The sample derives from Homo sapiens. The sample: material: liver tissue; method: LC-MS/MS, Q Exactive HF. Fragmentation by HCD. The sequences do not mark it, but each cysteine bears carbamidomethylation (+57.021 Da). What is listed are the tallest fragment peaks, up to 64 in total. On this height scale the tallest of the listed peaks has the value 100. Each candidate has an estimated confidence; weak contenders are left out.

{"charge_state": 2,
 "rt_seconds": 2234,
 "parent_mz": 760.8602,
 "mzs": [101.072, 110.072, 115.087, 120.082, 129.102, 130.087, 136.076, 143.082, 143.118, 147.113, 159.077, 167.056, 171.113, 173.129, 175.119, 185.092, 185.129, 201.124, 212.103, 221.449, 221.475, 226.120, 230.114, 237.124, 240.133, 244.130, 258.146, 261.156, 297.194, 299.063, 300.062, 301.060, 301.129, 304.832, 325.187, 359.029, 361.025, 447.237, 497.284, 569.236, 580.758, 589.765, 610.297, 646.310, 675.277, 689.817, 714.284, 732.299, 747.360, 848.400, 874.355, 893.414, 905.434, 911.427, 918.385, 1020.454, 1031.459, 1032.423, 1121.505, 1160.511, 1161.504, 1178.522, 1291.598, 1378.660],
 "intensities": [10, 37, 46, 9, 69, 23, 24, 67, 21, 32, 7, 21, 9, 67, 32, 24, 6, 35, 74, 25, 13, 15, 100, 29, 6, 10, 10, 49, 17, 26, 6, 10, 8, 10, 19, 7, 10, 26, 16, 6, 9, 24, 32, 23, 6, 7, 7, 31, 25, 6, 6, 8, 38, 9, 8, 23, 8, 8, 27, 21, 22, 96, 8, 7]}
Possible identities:
#1 AASLGTDGTHYWNK (prob. 0.99)
Elemental formula: C67H97N19O22
Calculated mass: 1519.7056 Da
Error: +0.2 ppm
Share of listed intensity explained: 75%
Backbone bonds with an ion: 12 of 13
From protein: Dihydropyrimidinase (DPYS, Q14117)
Protein positions: 274-287
Taxon: Homo sapiens
Order not fixed by the main ion series: none
Fragment assignments:
147.113	y1
261.156	y2
447.237	y3
610.297	y4
747.360	y5
848.400	y6
905.434	y7
1020.454	y8
1121.505	y9
1178.522	y10
589.765	y10 2+
1291.598	y11
646.310	y11 2+
1378.660	y12
689.817	y12 2+
143.082	b2
230.114	b3
911.427	b10
129.102	y1-H2O
130.087	y1-NH3
244.130	y2-NH3
1160.511	y10-H2O
1161.504	y10-NH3
580.758	y10-H2O 2+
212.103	b3-H2O
325.187	b4-H2O
893.414	b10-H2O
115.087	a2
143.118	int LG-CO
159.077	int AS
171.113	int LG
173.129	int SL-CO
201.124	int SL
240.133	int SLG-H2O
258.146	int SLG
301.129	int HY
110.072	H immonium
136.076	Y immonium